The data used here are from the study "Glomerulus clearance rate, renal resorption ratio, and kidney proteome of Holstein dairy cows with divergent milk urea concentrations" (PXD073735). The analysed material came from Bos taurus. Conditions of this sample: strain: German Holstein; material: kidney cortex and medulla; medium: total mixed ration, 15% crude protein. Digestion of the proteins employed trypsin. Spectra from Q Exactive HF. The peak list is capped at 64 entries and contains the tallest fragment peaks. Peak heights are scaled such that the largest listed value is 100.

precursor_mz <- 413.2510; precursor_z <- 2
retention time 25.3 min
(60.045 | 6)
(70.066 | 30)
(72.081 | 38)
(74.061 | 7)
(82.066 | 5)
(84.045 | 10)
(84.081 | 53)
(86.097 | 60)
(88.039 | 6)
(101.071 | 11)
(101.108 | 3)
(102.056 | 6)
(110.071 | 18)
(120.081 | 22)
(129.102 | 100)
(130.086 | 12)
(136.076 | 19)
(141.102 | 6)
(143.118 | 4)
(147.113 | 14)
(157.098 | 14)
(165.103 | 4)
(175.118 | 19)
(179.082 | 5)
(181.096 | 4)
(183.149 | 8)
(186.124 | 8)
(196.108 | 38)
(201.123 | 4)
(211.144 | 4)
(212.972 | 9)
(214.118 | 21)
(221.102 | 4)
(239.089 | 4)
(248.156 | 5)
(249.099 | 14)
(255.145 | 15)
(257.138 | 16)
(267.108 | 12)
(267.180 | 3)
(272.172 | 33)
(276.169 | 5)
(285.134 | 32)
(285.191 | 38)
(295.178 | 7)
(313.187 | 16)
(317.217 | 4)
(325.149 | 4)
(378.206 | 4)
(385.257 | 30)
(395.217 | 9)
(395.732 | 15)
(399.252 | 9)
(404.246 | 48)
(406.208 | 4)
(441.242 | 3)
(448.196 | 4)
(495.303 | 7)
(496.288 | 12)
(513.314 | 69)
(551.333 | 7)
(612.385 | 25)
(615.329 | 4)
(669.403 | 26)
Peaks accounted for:
- 175.12: y1
- 272.17: y2
- 385.26: y3
- 513.31: y4
- 612.39: y5
- 669.40: y6
- 157.10: b1
- 214.12: b2
- 313.19: b3
- 441.24: b4
- 255.15: y2-17
- 495.30: y4-18
- 496.29: y4-17
- 196.11: b2-18
- 295.18: b3-18
- 129.10: a1
- 186.12: a2
- 285.19: a3
- 404.25: p-18(2+)
- 183.15: internal LP-28
- 211.14: internal LP
- 70.07: imm. P
- 72.08: imm. V
- 84.05: imm. Q-17
- 84.08: imm. K-17
- 86.10: imm. L/I
- 101.07: imm. Q
- 101.11: imm. K
Assignment: (+27.99)-KGVQLPR (80%); K(+27.99)GVQLPR (10%)
Species: Bos taurus | Precursor neutral mass: 824.487 Da